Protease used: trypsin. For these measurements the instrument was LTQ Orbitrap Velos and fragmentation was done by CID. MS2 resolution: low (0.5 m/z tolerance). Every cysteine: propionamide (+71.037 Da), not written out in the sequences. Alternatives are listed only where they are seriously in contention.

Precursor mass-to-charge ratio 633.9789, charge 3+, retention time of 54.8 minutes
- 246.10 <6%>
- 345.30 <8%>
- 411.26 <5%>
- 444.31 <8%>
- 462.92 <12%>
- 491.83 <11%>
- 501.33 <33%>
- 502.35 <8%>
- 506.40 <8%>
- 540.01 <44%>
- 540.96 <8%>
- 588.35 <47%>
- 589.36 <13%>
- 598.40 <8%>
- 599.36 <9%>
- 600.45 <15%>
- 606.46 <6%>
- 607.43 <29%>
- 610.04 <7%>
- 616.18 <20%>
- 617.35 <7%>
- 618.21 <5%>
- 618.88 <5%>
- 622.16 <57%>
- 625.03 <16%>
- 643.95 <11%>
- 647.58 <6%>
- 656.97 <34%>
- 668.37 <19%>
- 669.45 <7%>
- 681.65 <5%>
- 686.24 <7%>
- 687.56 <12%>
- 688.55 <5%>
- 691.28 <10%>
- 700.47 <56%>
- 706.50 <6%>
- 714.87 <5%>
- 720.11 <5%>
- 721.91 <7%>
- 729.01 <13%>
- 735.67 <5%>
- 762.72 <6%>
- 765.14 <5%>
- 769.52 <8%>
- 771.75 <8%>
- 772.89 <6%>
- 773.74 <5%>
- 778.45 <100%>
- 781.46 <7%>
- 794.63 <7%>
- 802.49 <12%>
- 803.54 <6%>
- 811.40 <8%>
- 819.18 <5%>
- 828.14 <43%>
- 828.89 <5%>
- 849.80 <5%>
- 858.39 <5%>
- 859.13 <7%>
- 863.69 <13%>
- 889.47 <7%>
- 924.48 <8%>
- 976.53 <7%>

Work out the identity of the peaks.
y2 = 246.10; y3 = 345.30; y4 = 444.31; b8^2 = 462.92; y5 = 501.33; y5 M+1 = 502.35; b9^2 = 506.40; y6 = 588.35; y6 M+1 = 589.36; b11^2 = 607.43; b12^2 = 656.97; a6 = 668.37; y7 = 687.56; y7 M+1 = 688.55; b13-H2O^2 = 691.28; b13^2 = 700.47; b14^2 = 729.01; b15-H2O^2 = 769.52; b15^2 = 778.45; y8 = 802.49; y8 M+1 = 803.54; b7 = 811.40; b16^2 = 828.14; b17^2 = 863.69; y9 = 889.47; b8 = 924.48; y10 = 976.53

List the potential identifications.
* GHCDIVDISSDVSGVVAR	very high